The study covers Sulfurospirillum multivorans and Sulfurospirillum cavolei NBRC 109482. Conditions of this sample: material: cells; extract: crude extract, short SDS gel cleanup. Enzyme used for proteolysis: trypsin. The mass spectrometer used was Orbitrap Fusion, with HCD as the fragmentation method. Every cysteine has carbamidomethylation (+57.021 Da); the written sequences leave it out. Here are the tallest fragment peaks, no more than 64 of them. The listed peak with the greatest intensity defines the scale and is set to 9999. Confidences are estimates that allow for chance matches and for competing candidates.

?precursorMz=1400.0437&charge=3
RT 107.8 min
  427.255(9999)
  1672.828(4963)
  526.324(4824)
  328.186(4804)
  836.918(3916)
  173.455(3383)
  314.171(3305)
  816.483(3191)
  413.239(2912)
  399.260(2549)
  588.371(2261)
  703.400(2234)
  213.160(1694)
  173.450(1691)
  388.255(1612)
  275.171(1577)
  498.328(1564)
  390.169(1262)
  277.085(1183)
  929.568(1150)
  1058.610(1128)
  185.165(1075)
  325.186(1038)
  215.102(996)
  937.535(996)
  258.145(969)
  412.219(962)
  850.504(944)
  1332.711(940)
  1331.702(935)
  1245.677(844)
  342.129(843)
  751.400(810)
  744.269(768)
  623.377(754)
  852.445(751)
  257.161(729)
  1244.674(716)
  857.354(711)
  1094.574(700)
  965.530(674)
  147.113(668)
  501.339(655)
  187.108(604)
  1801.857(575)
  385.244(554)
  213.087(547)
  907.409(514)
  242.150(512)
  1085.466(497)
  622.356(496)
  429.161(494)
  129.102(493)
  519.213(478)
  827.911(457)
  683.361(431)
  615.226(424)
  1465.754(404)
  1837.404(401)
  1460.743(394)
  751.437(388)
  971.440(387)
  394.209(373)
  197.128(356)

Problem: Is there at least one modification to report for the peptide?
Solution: Yes. Present: oxidation on M20.

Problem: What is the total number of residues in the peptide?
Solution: Residue count: 38.

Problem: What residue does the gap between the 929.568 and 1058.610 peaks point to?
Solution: The peaks are 129.042 apart, matching glutamate (E) with residue mass 129.043.

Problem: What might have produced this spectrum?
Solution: IVDVVPVQSPLETLETSSLM[Oxidation]ELEPDESGEEILDSLLQK (99%)

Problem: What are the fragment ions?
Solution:
  427.26 b4
  1672.83 y15
  526.32 b5
  328.19 b3
  836.92 y15²⁺
  314.17 internal VDV
  816.48 y7
  413.24 internal VDVV
  399.26 a4
  588.37 y5
  703.40 y6
  213.16 b2
  388.26 y3
  275.17 y2
  498.33 a5
  390.17 internal LM[Oxidation]E
  277.09 internal M[Oxidation]E
  929.57 y8
  1058.61 y9
  185.17 a2
  325.19 internal PVQ
  215.10 internal VD
  937.54 b9
  258.15 y2-NH3
  412.22 internal PVQS
  850.50 b8
  1332.71 y12 M+1
  1331.70 y12
  1245.68 y11 M+1
  342.13 internal EPD
  623.38 b6
  257.16 y2-H2O
  1244.67 y11
  147.11 y1
  501.34 y4
  187.11 internal VD-CO
  1801.86 y16
  213.09 internal PD
  242.15 internal LQ
  622.36 internal PVQSPL
  429.16 internal PDES
  129.10 y1-H2O
  519.21 internal M[Oxidation]ELE
  827.91 y15-H2O²⁺
  683.36 internal PLETLE
  615.23 internal PDESGE
  1460.74 y13
  197.13 internal VP